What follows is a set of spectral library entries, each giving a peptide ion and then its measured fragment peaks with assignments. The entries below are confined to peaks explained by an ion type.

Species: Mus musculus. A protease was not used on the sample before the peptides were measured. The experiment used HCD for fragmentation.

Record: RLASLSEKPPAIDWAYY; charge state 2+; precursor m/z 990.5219
102.056 18 Imm-E
136.076 53 Imm-Y
159.092 23 Imm-W
169.098 15 internal-PA
201.124 21 internal-SL
229.119 15 internal-ID
266.151 19 internal-PPA
345.146 22 y(2)
373.153 16 internal-DWA
379.235 15 internal-PPAI
494.263 27 internal-PPAID
541.347 14 b(5)
632.377 33 b(12) 2+
689.890 54 b(13) 2+
757.423 34 b(7)
782.930 35 b(14) 2+
818.449 87 b(15) 2+
885.518 100 b(8)
899.981 44 b(16) 2+
1095.518 61 y(9)
1263.746 14 b(12)
1378.775 17 b(13)
How sure: 0.99

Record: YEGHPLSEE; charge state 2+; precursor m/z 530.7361
102.056 37 Imm-E
110.072 23 Imm-H
130.050 27 y(1)-H2O
136.076 100 Imm-Y
148.061 56 y(1)
189.088 10 internal-SE-CO
195.088 8 internal-GH
211.145 8 internal-PL
217.083 19 internal-SE
259.093 26 y(2)-H2O
265.119 32 a(2)
293.114 13 b(2)
459.200 14 a(4)
487.195 23 b(4)
574.274 21 y(5)
697.332 11 b(6)
766.354 9 b(7)-H2O
768.354 12 y(7)
897.398 10 y(8)
913.408 8 b(8)
How sure: 0.99